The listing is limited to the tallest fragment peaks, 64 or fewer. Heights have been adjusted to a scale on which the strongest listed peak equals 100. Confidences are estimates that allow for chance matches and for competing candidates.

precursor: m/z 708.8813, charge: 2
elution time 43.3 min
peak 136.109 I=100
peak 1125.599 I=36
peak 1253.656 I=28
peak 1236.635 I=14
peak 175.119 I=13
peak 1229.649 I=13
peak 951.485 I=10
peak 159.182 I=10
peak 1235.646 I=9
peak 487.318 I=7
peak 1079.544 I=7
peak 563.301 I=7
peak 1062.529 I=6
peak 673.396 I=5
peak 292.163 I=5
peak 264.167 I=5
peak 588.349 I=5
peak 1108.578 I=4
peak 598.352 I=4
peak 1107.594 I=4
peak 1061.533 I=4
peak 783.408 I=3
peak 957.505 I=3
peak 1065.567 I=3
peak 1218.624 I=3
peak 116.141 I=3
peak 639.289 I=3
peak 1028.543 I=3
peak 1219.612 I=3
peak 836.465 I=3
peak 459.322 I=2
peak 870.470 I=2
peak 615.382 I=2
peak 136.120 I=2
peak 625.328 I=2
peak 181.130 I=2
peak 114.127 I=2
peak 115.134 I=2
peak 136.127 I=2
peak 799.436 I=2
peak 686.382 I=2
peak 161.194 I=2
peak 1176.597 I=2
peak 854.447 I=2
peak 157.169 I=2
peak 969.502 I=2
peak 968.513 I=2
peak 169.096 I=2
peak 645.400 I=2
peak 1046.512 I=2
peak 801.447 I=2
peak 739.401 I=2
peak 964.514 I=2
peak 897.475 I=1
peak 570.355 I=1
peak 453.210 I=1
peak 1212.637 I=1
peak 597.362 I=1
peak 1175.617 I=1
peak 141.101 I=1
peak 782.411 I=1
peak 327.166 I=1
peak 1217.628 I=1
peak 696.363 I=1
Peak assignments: 136.109 [a1]; 141.101 [internal-PA-CO]; 169.096 [internal-PA]; 175.119 [y1]; 264.167 [a2]; 292.163 [b2]; 327.166 [internal-PASA]; 453.210 [y3]; 487.318 [internal-PASAK(me2+4)]; 563.301 [y9 2+]; 625.328 [internal-K(me2+4)WYD]; 639.289 [y4]; 673.396 [internal-PASAK(me2+4)W]; 782.411 [y5-NH3]; 799.436 [y5]; 870.470 [y6]; 957.505 [y7]; 1028.543 [y8]; 1107.594 [y9-H2O]; 1108.578 [y9-NH3]; 1125.599 [y9]; 1235.646 [y10-H2O]; 1236.635 [y10-NH3]; 1253.656 [y10]
Top hit: (me2+4)-MQPASAK(me2+4)WYDR (prob. 90%)
PTMs: a deuterated dimethyl label on the N-terminus and a deuterated dimethyl label on K7 | Monoisotopic mass: 1415.7471 Da | Intensity explained: 68% | Backbone bonds with an ion: 9 of 10 | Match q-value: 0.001 | Precursor neutral mass: 1415.748 Da | Residues the ladder does not order: Y9-D10

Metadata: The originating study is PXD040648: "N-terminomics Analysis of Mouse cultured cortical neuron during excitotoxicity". Species: Mus musculus. Experimental condition: strain: C57BL/6; material: primary cortical neurons (embryonic, 7 days in vitro); medium: neurobasal medium with B27; extract: N-terminal peptide enrichment (TAILS); fraction: fraction 2. enzyme=trypsin. Acquired on LTQ Orbitrap with HCD.